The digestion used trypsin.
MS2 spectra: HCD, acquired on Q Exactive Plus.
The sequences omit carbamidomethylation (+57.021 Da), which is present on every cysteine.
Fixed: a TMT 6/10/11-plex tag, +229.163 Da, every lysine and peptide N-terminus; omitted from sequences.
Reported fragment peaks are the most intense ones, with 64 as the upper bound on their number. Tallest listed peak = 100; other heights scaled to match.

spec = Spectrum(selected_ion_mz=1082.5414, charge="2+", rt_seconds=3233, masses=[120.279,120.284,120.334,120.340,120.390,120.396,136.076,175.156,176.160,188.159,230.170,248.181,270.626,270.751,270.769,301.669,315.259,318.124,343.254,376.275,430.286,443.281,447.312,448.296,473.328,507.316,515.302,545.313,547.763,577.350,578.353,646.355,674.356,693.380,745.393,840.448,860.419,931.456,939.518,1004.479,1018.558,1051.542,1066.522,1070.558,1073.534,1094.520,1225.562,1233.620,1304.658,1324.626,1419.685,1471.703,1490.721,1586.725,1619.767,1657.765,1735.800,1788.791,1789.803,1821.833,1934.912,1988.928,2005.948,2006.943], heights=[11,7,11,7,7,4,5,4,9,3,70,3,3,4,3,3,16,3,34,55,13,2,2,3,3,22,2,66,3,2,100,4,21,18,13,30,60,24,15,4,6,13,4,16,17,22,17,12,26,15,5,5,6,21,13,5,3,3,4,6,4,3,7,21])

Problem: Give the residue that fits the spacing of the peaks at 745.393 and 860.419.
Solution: Difference 115.026, in line with aspartate (D) (residue mass 115.027).

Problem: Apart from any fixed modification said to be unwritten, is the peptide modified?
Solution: None to report.

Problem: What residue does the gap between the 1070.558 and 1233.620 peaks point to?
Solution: The distance between the peaks is 163.062, which fits the residue mass of tyrosine (Y), 163.063.

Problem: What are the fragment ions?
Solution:
y1: 376.275
y2: 507.316
y3: 578.353
y4: 693.380
y5: 840.448
y6: 939.518
y7: 1070.558
y8: 1233.620
y9: 1304.658
y10: 1419.685
y11: 1490.721
y12: 1619.767
y14: 1821.833
b1: 343.254
b2: 430.286
b3: 545.313
b4: 674.356
b5: 745.393
b6: 860.419
b7: 931.456
b8: 1094.520
b9: 1225.562
b10: 1324.626
b11: 1471.703
b12: 1586.725
b13: 1657.765
b14: 1788.791
a1: 315.259
a8: 1066.522
precursor-H2O^2+: 1073.534
Imm-Y: 136.076
whole tag: 230.170
b14 iso1: 1789.803

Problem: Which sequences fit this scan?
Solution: LSDEADAYMVFDAMK (prob. 99%)

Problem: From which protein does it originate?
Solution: DNA-binding protein (DQK91_02455, A0A6P1ZLI1), residues 56 to 70.

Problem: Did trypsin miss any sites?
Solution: None present.

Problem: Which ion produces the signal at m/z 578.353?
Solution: m/z 578.353: y3, the last 3 residues (AMK), charge 1+.

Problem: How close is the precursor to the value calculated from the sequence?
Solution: Against the calculated m/z of 1082.5390, the error is +2.3 ppm.